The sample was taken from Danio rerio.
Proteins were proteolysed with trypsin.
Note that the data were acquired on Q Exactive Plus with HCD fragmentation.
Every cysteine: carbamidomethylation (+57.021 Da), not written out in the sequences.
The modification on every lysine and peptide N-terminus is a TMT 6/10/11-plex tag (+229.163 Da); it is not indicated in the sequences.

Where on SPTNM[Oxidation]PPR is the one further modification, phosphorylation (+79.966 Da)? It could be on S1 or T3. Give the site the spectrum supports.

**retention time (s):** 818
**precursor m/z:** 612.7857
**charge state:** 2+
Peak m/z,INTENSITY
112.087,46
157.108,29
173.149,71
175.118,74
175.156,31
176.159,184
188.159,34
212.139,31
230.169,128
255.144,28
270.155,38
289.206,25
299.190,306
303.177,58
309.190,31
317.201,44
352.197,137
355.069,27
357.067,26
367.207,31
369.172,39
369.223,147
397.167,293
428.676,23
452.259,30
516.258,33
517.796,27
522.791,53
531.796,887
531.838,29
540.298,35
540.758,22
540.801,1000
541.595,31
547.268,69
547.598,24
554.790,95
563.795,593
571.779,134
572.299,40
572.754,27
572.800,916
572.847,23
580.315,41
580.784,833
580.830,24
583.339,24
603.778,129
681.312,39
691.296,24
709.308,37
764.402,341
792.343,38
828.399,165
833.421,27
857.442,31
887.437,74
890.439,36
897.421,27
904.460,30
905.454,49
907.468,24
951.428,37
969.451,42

The modification is on S1: S[Phospho]PTNM[Oxidation]PPR. S1 fits b1 at 397.167 and y7 at 828.399; the alternative, T3, fails to.

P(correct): 0.99
Marked peaks: 112.087 [immonium R-NH3], 157.108 [y1-H2O], 175.118 [y1], 230.169 [intact tag], 255.144 [y2-NH3], 352.197 [y3-NH3], 369.172 [a1], 369.223 [y3], 397.167 [b1], 452.259 [y4-CH4SO], 516.258 [y4], 563.795 [prec-H3PO4++], 580.784 [prec-CH4SO++], 603.778 [prec-H2O++], 681.312 [a4], 691.296 [b4-H2O], 709.308 [b4], 764.402 [y7-CH4SO], 792.343 [b5-CH4SO], 828.399 [y7]